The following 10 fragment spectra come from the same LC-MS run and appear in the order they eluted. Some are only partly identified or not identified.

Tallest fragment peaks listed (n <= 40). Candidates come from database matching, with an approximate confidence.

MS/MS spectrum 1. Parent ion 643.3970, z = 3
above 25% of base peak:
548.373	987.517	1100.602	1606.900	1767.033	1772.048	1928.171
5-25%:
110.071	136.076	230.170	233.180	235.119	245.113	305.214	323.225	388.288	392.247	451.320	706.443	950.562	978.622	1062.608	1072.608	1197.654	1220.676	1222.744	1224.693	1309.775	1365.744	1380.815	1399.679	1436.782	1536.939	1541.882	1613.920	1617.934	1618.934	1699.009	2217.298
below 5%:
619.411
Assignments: {"y1 +K(+304.21)": 451.320, "y2 +P": 548.373, "y3 +A": 619.411, "y4 +S": 706.443, "y6 +PF": 950.562, "y9 +GPK(+304.21)": 1536.939, "b1 +(+304.21)-S": 392.247, "b4 +GPK(+304.21)": 978.622, "b6 +PF": 1222.744, "b7 +S": 1309.775, "b8 +A": 1380.815, "precursor": 1928.171, "whole tag": 305.214}
Putative peptide: (+304.21)-SGPK(+304.21)PFSAPK(+304.21) 99%

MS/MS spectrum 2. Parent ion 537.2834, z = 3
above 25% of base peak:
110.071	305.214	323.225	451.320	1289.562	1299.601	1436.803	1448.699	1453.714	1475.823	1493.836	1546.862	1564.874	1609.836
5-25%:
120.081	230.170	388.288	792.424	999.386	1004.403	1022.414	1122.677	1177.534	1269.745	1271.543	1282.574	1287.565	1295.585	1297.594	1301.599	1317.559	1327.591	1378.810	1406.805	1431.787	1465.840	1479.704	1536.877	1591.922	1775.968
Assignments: {"y1 +K(+304.21)": 451.320, "b4": 792.424, "precursor": 1609.836, "whole tag": 305.214}
Putative peptide: (+304.21)-MLQDTEDK(+304.21) + a sodium ion in place of a proton (+21.982 Da) (site open) 35%

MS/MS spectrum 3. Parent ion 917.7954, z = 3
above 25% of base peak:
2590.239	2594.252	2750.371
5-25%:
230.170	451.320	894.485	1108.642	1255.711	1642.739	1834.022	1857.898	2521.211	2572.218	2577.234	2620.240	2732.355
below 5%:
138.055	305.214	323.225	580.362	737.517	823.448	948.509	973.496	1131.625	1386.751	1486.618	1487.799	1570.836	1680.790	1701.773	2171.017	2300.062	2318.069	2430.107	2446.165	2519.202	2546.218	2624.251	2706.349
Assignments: {"y1 +K(+304.21)": 451.320, "y2 +E": 580.362, "y4 +NE": 823.448, "y5 +A": 894.485, "b1 +(+304.21)-K(+304.21)": 737.517, "b4 +QED(+21.98)": 1131.625, "b10": 1857.898, "whole tag": 305.214}
Putative peptide: (+304.21)-K(+304.21)QEDFMTTMDANEEK(+304.21) plus a sodium ion in place of a proton (+21.982 Da), site not determined 40%

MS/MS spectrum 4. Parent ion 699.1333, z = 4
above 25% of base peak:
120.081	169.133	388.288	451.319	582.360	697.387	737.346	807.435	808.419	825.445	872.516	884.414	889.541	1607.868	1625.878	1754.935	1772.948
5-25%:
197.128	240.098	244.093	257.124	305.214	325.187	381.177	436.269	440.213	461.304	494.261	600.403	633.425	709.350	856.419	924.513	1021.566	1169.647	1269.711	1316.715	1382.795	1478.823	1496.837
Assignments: {"y1 +K(+304.21)": 451.319, "y2 +M": 582.360, "y3 +D": 697.387, "y4 +Q": 825.445, "y5 +V": 924.513, "y6 +P": 1021.566, "b2 +QQ": 257.124, "b5 +SIK(+304.21)": 889.541, "b9": 1269.711, "b10 +L": 1382.795, "b12 +GG": 1496.837, "b13 +E": 1625.878, "b14 +F": 1772.948, "y4-H2O": 807.435, "y4-NH3": 808.419, "b2-NH3": 240.098, "b4-NH3": 440.213, "b5-NH3": 872.516, "b5-H2O++": 436.269, "b12-H2O": 1478.823, "b13-H2O": 1607.868, "b14-H2O": 1754.935, "internal PV-CO": 169.133, "internal PV": 197.128, "internal QD": 244.093, "internal PVQ": 325.187, "internal PGPE": 381.177, "internal PGPEL": 494.261, "internal SIK(+304.21)": 633.425, "immonium F": 120.081, "whole tag": 305.214}
Putative peptide: QQSIK(+304.21)PGPELGGEFPVQDMK(+304.21) 99%

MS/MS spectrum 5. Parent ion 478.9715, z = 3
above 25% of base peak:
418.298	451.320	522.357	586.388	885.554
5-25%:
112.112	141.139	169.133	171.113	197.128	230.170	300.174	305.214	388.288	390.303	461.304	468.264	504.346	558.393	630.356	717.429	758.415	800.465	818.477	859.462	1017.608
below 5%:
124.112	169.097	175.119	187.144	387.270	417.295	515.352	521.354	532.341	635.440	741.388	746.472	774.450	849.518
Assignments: {"y1 +K(+304.21)": 451.320, "y2 +A": 522.357, "y3 +I": 635.440, "y5 +MT(-18.01)": 849.518, "y7 +PA": 1017.608, "b1 +(+304.21)-I": 418.298, "b2 +P": 515.352, "b3 +A": 586.388, "b4 +M": 717.429, "b5 +T(-18.01)": 800.465, "y2-H2O": 504.346, "a1": 390.303, "a3": 558.393, "internal PA": 169.097, "internal T(-18.01)I-CO": 169.133, "internal T(-18.01)I": 197.128, "whole tag": 305.214}
Putative peptide: (+304.21)-IPAMT(-18.01)IAK(+304.21) 90%

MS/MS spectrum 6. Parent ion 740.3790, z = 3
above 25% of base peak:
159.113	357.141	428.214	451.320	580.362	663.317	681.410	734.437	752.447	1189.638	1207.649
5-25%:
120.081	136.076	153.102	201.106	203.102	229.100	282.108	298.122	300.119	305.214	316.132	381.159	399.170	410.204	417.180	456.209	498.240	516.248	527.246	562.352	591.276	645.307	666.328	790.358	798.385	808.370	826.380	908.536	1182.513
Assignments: {"y1 +K(+304.21)": 451.320, "y2 +E": 580.362, "y3 +T": 681.410, "y4 +A": 752.447, "y6 +GV": 908.536, "y9 +PSD": 1207.649, "y2-H2O": 562.352, "y4-H2O": 734.437, "y9-H2O": 1189.638, "a2": 159.113, "internal PM-CO": 201.106, "internal PM": 229.100, "internal PSD-H2O": 282.108, "internal PMS-H2O": 298.122, "internal PSD": 300.119, "internal PMS": 316.132, "internal PSDG": 357.141, "internal VFY": 410.204, "internal PMST": 417.180, "internal PSDGV": 456.209, "internal PMSTV": 516.248, "internal PSDGVA": 527.246, "internal PMSTVF": 663.317, "immonium F": 120.081, "immonium Y": 136.076, "whole tag": 305.214}
Putative peptide: SVPMSTVFYPSDGVATEK(+304.21) 90%

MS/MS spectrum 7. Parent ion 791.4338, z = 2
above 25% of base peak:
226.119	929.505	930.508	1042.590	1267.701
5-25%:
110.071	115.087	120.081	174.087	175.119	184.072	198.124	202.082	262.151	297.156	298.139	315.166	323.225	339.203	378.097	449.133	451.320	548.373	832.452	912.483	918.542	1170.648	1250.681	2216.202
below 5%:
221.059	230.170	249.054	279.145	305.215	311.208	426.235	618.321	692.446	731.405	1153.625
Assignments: {"y1 +R": 175.119, "y2 +S": 262.151, "y5 +NLE": 618.321, "y6 +L": 731.405, "y7 +T": 832.452, "y8 +P": 929.505, "y9 +I": 1042.590, "y10 +Q": 1170.648, "y11 +P": 1267.701, "b2 +NS": 202.082, "b3 +L": 315.166, "y8-NH3": 912.483, "y10-NH3": 1153.625, "y11-NH3": 1250.681, "b2-H2O": 184.072, "b3-H2O": 297.156, "b3-NH3": 298.139, "a2": 174.087, "internal PQ-CO": 198.124, "internal PQ": 226.119, "internal LPQ": 339.203, "internal SLPQ": 426.235, "y8 isotope": 930.508}
Putative peptide: NSLPQIPTLNLESR 99%

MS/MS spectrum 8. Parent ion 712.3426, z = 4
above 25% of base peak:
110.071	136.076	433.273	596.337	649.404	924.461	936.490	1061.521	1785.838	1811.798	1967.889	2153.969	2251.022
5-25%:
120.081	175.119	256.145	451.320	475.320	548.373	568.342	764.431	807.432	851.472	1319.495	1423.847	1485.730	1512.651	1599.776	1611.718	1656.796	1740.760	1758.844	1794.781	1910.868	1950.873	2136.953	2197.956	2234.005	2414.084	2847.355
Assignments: {"y1 +R": 175.119, "y5": 649.404, "y6 +D": 764.431, "y7 +C(+57.02)": 924.461, "y8 +H": 1061.521, "y12": 1512.651, "y13 +V": 1611.718, "y14 +E": 1740.760, "y15 +A": 1811.798, "y16 +V": 1910.868, "y17 +G": 1967.889, "y18 +W": 2153.969, "y19 +P": 2251.022, "y20 +Y": 2414.084, "b1 +(+304.21)-Q": 433.273, "b2 +Y": 596.337, "b5 +PWG": 936.490, "b10": 1485.730, "b11 +N": 1599.776, "b12 +G": 1656.796, "b13 +E": 1785.838, "b16 +HC(+57.02)D": 2197.956, "y15-NH3": 1794.781, "y17-NH3": 1950.873, "y18-NH3": 2136.953, "y19-NH3": 2234.005, "a2": 568.342, "immonium H": 110.071, "immonium F": 120.081, "immonium Y": 136.076}
Putative peptide: (+304.21)-QYPWGVAEVENGEHC(+57.02)DFTILR and a sodium ion in place of a proton (+21.982 Da), position not fixed by the fragments 90%

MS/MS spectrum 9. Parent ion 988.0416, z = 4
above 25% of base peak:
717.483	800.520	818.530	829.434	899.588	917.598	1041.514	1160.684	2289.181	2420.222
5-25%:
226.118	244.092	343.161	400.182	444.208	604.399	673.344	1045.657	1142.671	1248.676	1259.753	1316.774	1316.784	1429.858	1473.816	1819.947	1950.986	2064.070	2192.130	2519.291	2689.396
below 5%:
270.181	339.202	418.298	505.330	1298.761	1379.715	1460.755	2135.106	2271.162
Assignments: {"y5": 673.344, "y7 +GV": 829.434, "y9 +PD": 1041.514, "y10 +K(+304.21)": 1473.816, "y13 +C(+57.02)SV": 1819.947, "y14 +M": 1950.986, "y15 +I": 2064.070, "y16 +A": 2135.106, "y17 +G": 2192.130, "y18 +P": 2289.181, "y19 +M": 2420.222, "y20 +V": 2519.291, "y22 +GL": 2689.396, "b1 +(+304.21)-L": 418.298, "b2 +S": 505.330, "b3 +V": 604.399, "b4 +L": 717.483, "b5 +T": 818.530, "b6 +V": 917.598, "b7 +Q": 1045.657, "b8 +D": 1160.684, "b9 +V": 1259.753, "b10 +G": 1316.774, "b11 +L": 1429.858, "y18-H2O": 2271.162, "b5-H2O": 800.520, "b6-H2O": 899.588, "b8-H2O": 1142.671, "b10-H2O": 1298.761, "internal PQ": 226.118, "internal QD": 244.092, "internal VGL": 270.181, "internal PQL": 339.202, "internal VQD": 343.161, "internal QDVG": 400.182, "internal TVQD": 444.208}
Putative peptide: (+304.21)-LSVLTVQDVGLVMPGAIMC(+57.02)SVK(+304.21)PDGVPQLC(+57.02)R selected as M+1 99%

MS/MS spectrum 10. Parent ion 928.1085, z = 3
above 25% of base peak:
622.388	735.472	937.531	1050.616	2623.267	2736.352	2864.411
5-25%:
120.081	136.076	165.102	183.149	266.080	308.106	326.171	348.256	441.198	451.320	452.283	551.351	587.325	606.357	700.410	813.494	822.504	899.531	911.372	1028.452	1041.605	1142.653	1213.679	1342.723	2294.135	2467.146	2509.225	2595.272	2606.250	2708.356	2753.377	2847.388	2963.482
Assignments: {"y2 +C(+57.02)S": 266.080, "b1 +(+304.21)-F": 452.283, "b2 +V": 551.351, "b3 +A": 622.388, "b4 +I": 735.472, "b5 +S": 822.504, "b6 +D": 937.531, "b7 +L": 1050.616, "b8 +Y": 1213.679, "b9 +E": 1342.723, "internal FC(+57.02)": 308.106, "internal PID": 326.171, "internal PIDD": 441.198, "immonium F": 120.081, "immonium Y": 136.076}
Putative peptide: (+304.21)-FVAISDLYEPIDDGSESQVFC(+57.02)S 90%

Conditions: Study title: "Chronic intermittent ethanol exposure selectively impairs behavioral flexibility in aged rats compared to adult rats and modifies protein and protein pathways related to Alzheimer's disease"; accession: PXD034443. Derived from Rattus norvegicus. Conditions of this sample: material: hippocampus; time: young adult (8 weeks old at start); tmt mix: ethanol gavage and water gavage rats; fraction: 21. Enzymatic digestion was performed using trypsin. Source instrument: Q Exactive HF.